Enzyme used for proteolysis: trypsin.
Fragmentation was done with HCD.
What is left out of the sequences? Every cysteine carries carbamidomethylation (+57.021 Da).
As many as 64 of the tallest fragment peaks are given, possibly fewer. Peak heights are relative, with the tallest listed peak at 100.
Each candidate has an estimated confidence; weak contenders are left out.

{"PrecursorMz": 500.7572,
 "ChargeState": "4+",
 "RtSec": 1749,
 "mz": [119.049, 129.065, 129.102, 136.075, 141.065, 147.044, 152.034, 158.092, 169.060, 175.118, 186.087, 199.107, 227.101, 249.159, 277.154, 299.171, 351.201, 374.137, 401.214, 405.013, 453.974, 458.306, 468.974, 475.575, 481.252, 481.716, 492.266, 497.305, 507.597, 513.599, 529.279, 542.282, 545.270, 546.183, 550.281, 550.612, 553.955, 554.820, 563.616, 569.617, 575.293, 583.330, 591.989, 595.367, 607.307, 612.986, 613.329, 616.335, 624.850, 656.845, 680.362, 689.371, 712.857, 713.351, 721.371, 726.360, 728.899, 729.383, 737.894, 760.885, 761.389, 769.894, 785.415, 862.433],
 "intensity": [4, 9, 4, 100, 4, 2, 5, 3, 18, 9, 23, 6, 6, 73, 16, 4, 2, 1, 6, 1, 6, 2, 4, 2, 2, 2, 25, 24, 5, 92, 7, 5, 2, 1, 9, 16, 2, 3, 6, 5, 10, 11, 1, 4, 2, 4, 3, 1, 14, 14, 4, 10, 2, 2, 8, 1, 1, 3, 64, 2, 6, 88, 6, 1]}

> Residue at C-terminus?
Arginine [R].

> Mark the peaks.
175.118 y1
458.306 y4
595.367 y5
497.305 y8++
554.820 y9++
583.330 y10++
656.845 y11++
721.371 y12++
481.252 y12+++
769.894 y13++
513.599 y13+++
862.433 y15++
575.293 y15+++
612.986 y16+++
277.154 b2
158.092 y1-NH3
624.850 y11-CH4SO++
689.371 y12-CH4SO++
712.857 y12-NH3++
737.894 y13-CH4SO++
760.885 y13-H2O++
761.389 y13-NH3++
249.159 a2
186.087 int GQ
199.107 int PE-CO
227.101 int PE
299.171 int LGQ
374.137 int PEM(+15.99)
546.183 int PEM(+15.99)GD
136.075 imm Y

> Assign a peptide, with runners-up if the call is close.
YLGQPEM(+15.99)GDKNRHALVR, probability 0.99